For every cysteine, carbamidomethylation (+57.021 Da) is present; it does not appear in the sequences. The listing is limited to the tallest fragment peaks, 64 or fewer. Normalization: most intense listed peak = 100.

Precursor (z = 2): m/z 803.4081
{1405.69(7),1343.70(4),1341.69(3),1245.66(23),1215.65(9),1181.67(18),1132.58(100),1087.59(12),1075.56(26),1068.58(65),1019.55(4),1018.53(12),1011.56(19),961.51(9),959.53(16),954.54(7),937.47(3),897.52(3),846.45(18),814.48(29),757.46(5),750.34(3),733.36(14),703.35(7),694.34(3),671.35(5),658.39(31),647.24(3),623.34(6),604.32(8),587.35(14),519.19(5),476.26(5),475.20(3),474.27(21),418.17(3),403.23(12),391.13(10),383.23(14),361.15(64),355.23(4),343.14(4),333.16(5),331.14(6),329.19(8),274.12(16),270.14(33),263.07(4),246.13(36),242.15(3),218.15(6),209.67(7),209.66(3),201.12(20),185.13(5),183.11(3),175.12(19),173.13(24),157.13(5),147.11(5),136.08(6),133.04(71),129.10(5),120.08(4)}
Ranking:
1. SLCIGGGM(+15.99)GVALAVER (99%)
Modifications: oxidation on M8
Calculated mass: 1604.8014 Da
Mass error: +0.1 ppm
Cleavages seen: 13 of 15
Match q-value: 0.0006
Protein: Acetyl-CoA acetyltransferase (phaA, P14611)
Position in protein: 377-392
Species: Cupriavidus necator
Peptide ends: one end was not made by the enzyme
Residues the ladder does not order: S1-L2, V14-E15
Fragment matches: 175.12 is y1; 403.23 is y3; 474.27 is y4; 587.35 is y5; 658.39 is y6; 757.46 is y7; 814.48 is y8; 961.51 is y9; 1018.53 is y10; 1075.56 is y11; 1132.58 is y12; 1245.66 is y13; 623.34 is y13^2; 1405.69 is y14; 703.35 is y14^2; 201.12 is b2; 361.15 is b3; 897.52 is y9-64; 954.54 is y10-64; 1011.56 is y11-64; 1068.58 is y12-64; 1181.67 is y13-64; 1341.69 is y14-64; 671.35 is y14-64^2; 694.34 is y14-18^2; 183.11 is b2-18; 343.14 is b3-18; 173.13 is a2; 333.16 is a3; 157.13 is int. AL-28; 185.13 is int. AL; 246.13 is int. LC-28; 274.12 is int. LC; 331.14 is int. CIG; 355.23 is int. VALA; 133.04 is immonium C(cam)

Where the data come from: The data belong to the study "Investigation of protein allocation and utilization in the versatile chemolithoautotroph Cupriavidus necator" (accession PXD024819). Species: Cupriavidus necator H16. The study asks how the chemolithoautotroph Cupriavidus necator H16 allocates its proteome across growth conditions. Cells were grown in chemostats limited by fructose, formate, succinate or ammonium, with the dilution (growth) rate raised stepwise from 0.05 to 0.25 per hour. Steady-state proteomes were quantified label-free and used to constrain a resource balance analysis model. Experimental condition: strain: H16 (DSM 428); genome: GCA_000009285.2; material: whole cells; setting: chemostat steady state; medium: minimal medium, ammonium limitation (fructose carbon source); dilution rate: 0.25 per hour. Enzymatic digestion was performed using trypsin. MS instrument: Q Exactive HF | fragmentation: HCD.